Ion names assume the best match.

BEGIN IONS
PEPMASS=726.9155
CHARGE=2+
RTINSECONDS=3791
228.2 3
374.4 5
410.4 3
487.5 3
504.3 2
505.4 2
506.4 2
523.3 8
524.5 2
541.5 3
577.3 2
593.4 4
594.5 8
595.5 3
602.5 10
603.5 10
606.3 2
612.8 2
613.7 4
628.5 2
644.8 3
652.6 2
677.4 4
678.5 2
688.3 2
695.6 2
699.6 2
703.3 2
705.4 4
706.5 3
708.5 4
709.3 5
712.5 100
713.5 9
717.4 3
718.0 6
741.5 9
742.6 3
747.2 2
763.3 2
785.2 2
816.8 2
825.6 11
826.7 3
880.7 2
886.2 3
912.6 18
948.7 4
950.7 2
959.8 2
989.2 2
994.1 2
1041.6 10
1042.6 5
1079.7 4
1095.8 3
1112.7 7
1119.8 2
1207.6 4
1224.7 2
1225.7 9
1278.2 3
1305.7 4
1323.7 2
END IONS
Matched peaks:
y3 +QAR	374.4
y4 +I	487.5
y6 +PQ	712.5
y7 +L	825.6
y8 +S	912.6
y9 +E	1041.6
y10 +A	1112.7
y11 +L	1225.7
b5	541.5
b6 +S	628.5
b7 +L	741.5
b10 +PQI	1079.7
y10-NH3	1095.8
b5-H2O	523.3
b9-H2O	948.7
parent-H2O 2+	718.0
y6 isotope	713.5
b7 isotope	742.6
y7 isotope	826.7
y9 isotope	1042.6
Match: VQLAESLPQIQAR
Assignment confidence: 0.99
Close rivals: none close
Elemental formula: C63H109N19O20
Theoretical neutral mass: 1451.8096 Da
Precursor mass error: +4.7 ppm
Order not shown by the fragments: V1-Q2, P8-Q9, Q11-R13

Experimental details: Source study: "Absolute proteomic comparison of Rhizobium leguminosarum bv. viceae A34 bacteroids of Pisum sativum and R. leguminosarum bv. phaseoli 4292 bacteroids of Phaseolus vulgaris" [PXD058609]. Bacteroid proteomes of near isogenic Rhizobium leguminosarum strains were compared between pea nodules (bv. viciae A34) and common bean nodules (bv. phaseoli 4292). Absolute protein abundance was measured with a Hi3 spike-in standard, using three biological replicates each run three times. Sample conditions: material: root nodule bacteroids. Peptides were produced with trypsin as the protease. Which instrument and fragmentation? LTQ Orbitrap and CID. Fragment m/z values are accurate only to about 0.5.